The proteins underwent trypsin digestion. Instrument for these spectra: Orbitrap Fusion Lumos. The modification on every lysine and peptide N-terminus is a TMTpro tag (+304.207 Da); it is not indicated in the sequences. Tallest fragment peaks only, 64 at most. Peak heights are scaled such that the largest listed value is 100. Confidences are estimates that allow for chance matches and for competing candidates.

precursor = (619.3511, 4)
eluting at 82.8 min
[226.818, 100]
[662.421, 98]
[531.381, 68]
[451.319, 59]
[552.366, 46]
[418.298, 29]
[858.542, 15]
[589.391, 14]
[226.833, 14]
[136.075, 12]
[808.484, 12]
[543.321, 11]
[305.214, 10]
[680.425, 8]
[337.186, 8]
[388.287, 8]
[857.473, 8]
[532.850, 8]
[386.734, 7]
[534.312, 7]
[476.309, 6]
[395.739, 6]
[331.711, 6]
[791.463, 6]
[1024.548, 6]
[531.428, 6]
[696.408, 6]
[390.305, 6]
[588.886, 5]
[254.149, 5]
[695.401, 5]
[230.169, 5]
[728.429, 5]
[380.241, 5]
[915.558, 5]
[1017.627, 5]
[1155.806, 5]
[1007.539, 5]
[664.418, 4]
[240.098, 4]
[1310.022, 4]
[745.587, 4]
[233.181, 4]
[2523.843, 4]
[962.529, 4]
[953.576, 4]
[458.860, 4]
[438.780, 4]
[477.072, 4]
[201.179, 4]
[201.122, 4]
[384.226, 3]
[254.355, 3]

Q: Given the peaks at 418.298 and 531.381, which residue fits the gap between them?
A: The observed gap, 113.083, agrees with the residue mass of leucine or isoleucine (L/I), 113.084.

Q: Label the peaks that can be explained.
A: y(1)+ at 451.319, y(2)+ at 552.366, y(3)+ at 680.425, y(4)+ at 808.484, y(6)+ at 1024.548, b(1)+ at 418.298, b(2)+ at 531.381, b(3)+ at 662.421, b(5)+ at 858.542, b(6)+ at 915.558, y(3)-H2O++ at 331.711, y(4)-NH3+ at 791.463, y(4)-H2O++ at 395.739, y(6)-NH3+ at 1007.539, a(1)+ at 390.305, int. SL at 201.122, int. PVG at 254.149, Imm-Y at 136.075, tag ion at 305.214

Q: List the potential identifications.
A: {"LIMPVGTSLAYTDQQTK": 0.99}

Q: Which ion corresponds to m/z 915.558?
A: m/z 915.558 = b(6)+; the first 6 residues (LIMPVG), charge 1+.

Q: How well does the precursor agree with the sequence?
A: Computed m/z 619.3510, giving +0.2 ppm error.

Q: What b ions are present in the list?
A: b1, b2, b3, b5 and b6.

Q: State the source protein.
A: Acriflavin resistance protein (acrD, Q6MP63), residues 569 to 585.